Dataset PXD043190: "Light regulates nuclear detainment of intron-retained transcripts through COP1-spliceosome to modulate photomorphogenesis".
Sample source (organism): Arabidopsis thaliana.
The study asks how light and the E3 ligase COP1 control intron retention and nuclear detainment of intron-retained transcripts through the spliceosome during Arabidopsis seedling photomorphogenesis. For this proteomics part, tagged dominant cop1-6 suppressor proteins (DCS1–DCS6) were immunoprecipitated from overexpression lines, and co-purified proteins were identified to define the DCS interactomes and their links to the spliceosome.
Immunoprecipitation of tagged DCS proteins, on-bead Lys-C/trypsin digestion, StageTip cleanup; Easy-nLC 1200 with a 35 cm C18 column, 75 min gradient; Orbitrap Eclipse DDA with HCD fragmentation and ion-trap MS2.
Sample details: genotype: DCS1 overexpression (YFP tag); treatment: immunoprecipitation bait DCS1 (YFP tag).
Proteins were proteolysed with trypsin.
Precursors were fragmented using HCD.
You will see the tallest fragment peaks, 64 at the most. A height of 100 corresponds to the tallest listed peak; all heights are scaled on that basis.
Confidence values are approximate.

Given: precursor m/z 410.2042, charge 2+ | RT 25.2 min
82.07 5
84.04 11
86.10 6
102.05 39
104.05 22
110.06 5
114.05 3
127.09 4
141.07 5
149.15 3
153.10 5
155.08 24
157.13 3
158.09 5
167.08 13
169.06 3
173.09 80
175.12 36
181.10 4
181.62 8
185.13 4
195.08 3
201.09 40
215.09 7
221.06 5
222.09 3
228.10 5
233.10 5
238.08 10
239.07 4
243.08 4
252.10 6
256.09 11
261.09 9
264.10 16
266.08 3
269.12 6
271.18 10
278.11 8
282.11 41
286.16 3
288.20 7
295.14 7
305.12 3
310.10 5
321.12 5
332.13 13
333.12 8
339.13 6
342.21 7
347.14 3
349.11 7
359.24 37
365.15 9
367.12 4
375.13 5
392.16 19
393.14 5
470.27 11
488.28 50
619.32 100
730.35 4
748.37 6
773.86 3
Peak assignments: 175.12 (y1); 288.20 (y2); 359.24 (y3); 488.28 (y4); 619.32 (y5); 748.37 (y6); 201.09 (b2); 332.13 (b3); 158.09 (y1-NH3); 271.18 (y2-NH3); 342.21 (y3-NH3); 470.27 (y4-H2O); 730.35 (y6-H2O); 173.09 (a2); 157.13 (int AL-CO); 185.13 (int AL); 233.10 (int EM-CO); 243.08 (int EM-H2O); 261.09 (int EM); 84.04 (imm E-H2O); 86.10 (imm L/I); 102.05 (imm E); 104.05 (imm M)
Possible sequences:
1) AEMEALR (very strong)
Mods: none
Monoisotopic mass: 818.3956 Da
Precursor error: -2.2 ppm
Intensity explained: 63%
Backbone bonds with an ion: 6 of 6